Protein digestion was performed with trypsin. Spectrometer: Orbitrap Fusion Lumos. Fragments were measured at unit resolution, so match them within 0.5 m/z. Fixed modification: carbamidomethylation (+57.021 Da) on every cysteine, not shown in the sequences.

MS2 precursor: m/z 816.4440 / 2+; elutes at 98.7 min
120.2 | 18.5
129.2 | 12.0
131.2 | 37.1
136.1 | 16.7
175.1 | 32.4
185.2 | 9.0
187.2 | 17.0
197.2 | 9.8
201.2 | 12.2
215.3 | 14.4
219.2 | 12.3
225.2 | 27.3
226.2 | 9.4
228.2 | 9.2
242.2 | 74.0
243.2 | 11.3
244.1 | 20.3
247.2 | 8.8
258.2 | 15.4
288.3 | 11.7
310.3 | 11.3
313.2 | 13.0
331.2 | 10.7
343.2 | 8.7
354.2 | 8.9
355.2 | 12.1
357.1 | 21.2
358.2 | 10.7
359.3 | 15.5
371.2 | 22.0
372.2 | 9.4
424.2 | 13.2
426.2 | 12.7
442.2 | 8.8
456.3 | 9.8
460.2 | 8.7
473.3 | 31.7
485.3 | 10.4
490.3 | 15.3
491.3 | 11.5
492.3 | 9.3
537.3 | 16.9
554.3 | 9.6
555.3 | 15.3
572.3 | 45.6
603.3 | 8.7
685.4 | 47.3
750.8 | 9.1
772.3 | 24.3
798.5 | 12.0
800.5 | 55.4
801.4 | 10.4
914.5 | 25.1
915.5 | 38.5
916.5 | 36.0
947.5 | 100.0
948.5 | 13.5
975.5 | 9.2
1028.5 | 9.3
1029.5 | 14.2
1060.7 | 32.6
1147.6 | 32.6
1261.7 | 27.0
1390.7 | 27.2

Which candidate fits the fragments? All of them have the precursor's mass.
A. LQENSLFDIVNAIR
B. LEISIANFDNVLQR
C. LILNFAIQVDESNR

A fits best.

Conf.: 99%
Fragment matches:
947.5  y(8)
242.2  b(2)
800.5  y(7)
685.4  y(6)
572.3  y(5) or b(5)
1060.7  y(9)
1147.6  y(10)
175.1  y(1)
473.3  y(4)
225.2  b(2)-17
1390.7  y(12)
1261.7  y(11)
371.2  b(3)
120.2  Imm-F
359.3  y(3)
555.3  b(5)-17
948.5  y(8) M+1
288.3  y(2)
801.4  y(7) M+1
485.3  b(4)
456.3  y(4)-17
554.3  b(5)-18
354.2  b(3)-17
343.2  a(3)